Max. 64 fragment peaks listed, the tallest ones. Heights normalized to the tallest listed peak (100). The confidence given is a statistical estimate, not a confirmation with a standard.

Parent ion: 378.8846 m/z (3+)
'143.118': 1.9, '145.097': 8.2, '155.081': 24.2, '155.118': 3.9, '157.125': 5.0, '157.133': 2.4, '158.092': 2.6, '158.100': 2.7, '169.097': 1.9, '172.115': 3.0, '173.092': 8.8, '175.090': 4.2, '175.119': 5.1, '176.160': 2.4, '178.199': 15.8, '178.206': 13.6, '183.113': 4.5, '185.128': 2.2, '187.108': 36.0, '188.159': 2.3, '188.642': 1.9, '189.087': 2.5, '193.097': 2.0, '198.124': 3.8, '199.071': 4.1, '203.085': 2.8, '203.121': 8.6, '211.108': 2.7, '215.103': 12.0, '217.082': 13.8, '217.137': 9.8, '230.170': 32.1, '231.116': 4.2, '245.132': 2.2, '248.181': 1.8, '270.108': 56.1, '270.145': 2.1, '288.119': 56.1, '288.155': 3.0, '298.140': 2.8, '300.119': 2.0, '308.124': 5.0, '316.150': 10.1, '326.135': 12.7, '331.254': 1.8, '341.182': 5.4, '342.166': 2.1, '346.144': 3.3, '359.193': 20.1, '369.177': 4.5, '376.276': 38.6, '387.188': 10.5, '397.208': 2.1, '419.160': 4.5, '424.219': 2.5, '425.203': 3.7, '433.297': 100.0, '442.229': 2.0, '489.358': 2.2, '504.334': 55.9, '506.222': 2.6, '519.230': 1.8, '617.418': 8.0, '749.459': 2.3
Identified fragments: 376.276 [y1 +K(tmt)]; 188.642 [y1²⁺]; 433.297 [y2 +G]; 504.334 [y3 +A]; 617.418 [y4 +I]; 173.092 [b2 +AT]; 288.119 [b3 +D]; 387.188 [b4 +V]; 155.081 [b2-H2O]; 270.108 [b3-H2O]; 369.177 [b4-H2O]; 145.097 [a2]; 359.193 [a4]; 157.133 [internal IA-CO]; 185.128 [internal IA]; 187.108 [internal DV-CO]; 189.087 [internal TD-CO]; 199.071 [internal TD-H2O]; 203.121 [internal VM-CO]; 215.103 [internal DV]; 217.082 [internal TD]; 217.137 [internal MI-CO]; 231.116 [internal VM]; 245.132 [internal MI]; 298.140 [internal TDV-H2O]; 316.150 [internal TDV]; 346.144 [internal DVM]; 230.170 [intact tag]
ID: ATDVMIAGK(tmt) 0.99
Chemical formula: C46[13C]4H88N11[15N]O15S
Calculated monoisotopic mass: 1133.6317 Da
Mass error: +0.2 ppm
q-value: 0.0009
Neutral mass: 1133.632 Da
Stretches of unproven order: A1-T2

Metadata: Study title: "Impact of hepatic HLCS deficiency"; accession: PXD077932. Sample species: Mus musculus. Conditions of this sample: run type: fraction series; material: liver; genotype: Hlcs floxed; time: 24 h fasted; tmt mix: eGFP-injected control and iCre-injected Hlcs liver knockout; fraction: 19. Digest: trypsin. Spectra from Orbitrap Fusion Lumos, fragmentation method HCD.